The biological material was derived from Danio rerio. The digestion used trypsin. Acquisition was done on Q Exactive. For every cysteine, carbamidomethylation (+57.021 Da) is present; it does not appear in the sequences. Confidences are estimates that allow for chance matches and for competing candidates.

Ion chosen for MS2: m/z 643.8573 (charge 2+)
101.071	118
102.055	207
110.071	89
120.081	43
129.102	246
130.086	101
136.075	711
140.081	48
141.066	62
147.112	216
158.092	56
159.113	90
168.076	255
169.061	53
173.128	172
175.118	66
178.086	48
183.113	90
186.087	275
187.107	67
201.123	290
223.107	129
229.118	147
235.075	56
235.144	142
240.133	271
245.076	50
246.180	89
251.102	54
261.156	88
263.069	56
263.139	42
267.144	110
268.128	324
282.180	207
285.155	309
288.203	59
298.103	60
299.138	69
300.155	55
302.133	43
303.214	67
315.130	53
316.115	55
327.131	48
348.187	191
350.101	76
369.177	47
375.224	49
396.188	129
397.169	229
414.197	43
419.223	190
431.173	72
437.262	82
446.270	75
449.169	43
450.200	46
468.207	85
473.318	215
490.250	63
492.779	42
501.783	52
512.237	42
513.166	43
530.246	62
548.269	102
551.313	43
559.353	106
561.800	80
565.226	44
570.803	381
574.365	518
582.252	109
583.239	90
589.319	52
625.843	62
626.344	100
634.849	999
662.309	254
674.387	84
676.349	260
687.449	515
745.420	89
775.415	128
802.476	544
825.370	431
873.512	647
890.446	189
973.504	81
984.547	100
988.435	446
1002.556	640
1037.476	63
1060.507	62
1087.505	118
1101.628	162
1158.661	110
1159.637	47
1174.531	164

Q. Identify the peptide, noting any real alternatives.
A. QGVEADITGLRK
How sure: secure

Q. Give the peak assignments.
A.
147.112 y1
303.214 y2
473.318 y4
574.365 y5
687.449 y6
802.476 y7
873.512 y8
437.262 y8++
1002.556 y9
501.783 y9++
1101.628 y10
551.313 y10++
186.087 b2
285.155 b3
414.197 b4
570.803 b11++
129.102 y1-H2O
130.086 y1-NH3
984.547 y9-H2O
492.779 y9-H2O++
168.076 b2-H2O
169.061 b2-NH3
267.144 b3-H2O
268.128 b3-NH3
396.188 b4-H2O
397.169 b4-NH3
468.207 b5-NH3
582.252 b6-H2O
583.239 b6-NH3
561.800 b11-H2O++
101.071 a1
158.092 a2
634.849 precursor-H2O++
201.123 internal VE-CO
229.118 internal VE
298.103 internal EAD-H2O
300.155 internal VEA
316.115 internal EAD
102.055 imm E
Probably mixed in: YSM(ox)DVSVDEVK [z=2] - y2 246.180, b2 251.102, y3 375.224, y4 490.250, b4 513.166, y5 589.319, y6 676.349, y7 775.415, y8 890.446, y9 1037.476